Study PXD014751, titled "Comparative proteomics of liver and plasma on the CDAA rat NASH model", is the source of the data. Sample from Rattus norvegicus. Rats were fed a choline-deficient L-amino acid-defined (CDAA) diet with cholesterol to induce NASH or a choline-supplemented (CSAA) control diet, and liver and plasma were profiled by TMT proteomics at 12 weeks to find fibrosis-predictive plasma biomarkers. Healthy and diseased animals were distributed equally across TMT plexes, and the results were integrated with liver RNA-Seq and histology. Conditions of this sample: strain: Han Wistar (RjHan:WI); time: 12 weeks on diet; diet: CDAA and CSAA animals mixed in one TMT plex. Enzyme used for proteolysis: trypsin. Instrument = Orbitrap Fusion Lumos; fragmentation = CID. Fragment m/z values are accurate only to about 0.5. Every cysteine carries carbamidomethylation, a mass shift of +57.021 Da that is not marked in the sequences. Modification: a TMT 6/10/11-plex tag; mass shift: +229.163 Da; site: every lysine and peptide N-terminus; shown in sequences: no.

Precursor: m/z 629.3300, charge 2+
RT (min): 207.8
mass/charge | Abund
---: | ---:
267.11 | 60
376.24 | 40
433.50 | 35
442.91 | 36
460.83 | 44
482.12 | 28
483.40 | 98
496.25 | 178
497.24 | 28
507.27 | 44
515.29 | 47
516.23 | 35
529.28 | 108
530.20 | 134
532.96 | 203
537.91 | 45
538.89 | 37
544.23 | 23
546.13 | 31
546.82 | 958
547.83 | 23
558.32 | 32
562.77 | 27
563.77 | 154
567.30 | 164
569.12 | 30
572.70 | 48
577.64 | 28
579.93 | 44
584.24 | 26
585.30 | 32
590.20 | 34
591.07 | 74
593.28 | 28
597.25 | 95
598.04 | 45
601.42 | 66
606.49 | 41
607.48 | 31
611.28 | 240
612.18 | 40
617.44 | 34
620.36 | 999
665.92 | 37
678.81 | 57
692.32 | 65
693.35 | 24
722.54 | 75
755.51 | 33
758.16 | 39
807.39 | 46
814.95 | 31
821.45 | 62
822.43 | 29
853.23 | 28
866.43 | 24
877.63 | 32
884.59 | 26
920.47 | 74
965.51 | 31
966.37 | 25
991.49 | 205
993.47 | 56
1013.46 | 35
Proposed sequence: EGVYELATF [leaning, 70%]; alternatively something unlisted [doubtful, 30%]
Measured neutral mass: 1256.645 Da
Ion assignments: y2 +TF 267.11, b3 +EGV 515.29, b5 +YE 807.39, b6 +L 920.47, b7 +A 991.49, p-H2O^2 620.36